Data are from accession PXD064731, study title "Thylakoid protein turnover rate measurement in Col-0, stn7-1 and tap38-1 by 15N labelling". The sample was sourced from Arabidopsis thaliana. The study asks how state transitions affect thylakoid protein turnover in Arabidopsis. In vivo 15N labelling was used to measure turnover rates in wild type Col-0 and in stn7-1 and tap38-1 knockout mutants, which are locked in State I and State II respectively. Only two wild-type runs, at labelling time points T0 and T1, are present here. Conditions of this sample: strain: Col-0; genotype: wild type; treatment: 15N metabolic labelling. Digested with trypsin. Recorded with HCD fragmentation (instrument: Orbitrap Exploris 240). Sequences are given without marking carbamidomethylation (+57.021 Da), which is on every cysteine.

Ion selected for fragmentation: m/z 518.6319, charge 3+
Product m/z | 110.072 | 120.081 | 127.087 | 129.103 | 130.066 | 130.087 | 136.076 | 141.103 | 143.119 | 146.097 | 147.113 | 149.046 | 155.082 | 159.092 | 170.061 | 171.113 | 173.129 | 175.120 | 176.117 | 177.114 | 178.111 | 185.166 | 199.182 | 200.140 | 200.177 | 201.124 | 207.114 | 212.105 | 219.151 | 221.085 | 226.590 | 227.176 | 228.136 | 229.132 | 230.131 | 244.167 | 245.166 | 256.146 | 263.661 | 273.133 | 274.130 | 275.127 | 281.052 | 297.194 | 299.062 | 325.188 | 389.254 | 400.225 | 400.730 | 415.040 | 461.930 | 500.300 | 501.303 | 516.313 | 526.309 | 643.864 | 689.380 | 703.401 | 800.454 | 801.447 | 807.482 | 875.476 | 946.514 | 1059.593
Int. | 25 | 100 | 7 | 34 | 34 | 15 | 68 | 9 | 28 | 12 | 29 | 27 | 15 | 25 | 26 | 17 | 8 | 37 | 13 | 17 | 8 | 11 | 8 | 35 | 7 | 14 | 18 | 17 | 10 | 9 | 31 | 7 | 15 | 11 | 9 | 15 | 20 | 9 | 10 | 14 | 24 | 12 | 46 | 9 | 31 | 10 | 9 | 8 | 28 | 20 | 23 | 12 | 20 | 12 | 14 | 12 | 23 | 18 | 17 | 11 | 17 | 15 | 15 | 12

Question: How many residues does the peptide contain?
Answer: 15 residues in total.

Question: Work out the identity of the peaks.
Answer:
y1 175.120
y3 389.254
y4 526.309
y4++ 263.661
y5 689.380
y7 875.476
y8 946.514
y9 1059.593
y12++ 643.864
y13+++ 461.930
b2 171.113
b4 325.188
a2 143.119
a4 297.194
int. PGG 212.105
int. GGL 228.136
imm. H 110.072
imm. Y 136.076

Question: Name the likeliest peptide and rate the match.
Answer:
1. VAPGGLLASVYHLTR [99%]